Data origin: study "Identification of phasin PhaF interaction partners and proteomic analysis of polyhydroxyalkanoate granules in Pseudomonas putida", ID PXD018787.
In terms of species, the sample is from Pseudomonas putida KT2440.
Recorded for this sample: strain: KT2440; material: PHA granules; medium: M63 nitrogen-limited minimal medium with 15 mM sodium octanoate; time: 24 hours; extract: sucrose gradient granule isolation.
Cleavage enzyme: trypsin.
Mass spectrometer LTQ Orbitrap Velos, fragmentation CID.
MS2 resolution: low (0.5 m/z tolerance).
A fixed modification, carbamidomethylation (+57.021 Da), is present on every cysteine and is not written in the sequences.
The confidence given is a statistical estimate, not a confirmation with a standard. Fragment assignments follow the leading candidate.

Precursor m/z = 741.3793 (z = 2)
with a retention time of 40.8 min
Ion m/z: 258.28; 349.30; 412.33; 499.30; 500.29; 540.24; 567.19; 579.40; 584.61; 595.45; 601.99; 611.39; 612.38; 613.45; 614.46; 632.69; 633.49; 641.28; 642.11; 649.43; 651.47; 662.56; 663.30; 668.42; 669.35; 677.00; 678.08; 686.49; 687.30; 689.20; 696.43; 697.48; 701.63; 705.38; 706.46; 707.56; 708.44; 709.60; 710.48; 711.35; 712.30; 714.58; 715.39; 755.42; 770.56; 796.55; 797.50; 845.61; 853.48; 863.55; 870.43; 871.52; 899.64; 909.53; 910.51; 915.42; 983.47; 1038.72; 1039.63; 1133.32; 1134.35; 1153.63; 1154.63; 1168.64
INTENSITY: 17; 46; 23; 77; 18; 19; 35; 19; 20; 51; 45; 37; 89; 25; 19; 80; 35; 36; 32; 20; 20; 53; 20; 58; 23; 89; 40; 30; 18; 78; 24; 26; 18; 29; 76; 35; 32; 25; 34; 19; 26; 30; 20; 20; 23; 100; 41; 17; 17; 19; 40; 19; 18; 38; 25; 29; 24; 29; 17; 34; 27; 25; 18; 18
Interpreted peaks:
y3	412.33
y4	499.30
y5	612.38
y7	796.55
y8	909.53
y9	1038.72
y10	1153.63
y11(2+)	641.28
b8	870.43
b9	983.47
b8-NH3	853.48
y4+i	500.29
y5+i	613.45
y7+i	797.50
b8+i	871.52
y8+i	910.51
y9+i	1039.63
y10+i	1154.63
Shortlist:
1) AEQDELALLSHQK (firm, 99%)
Formula: C63H104N18O23; Monoisotopic mass: 1480.7522 Da; Precursor mass error: -5.5 ppm; Matched intensity: 31%; Cleavages seen: 8 of 12; Protein: Thiolase family protein (PP_0582, Q88QB2); Measured neutral mass: 1480.744 Da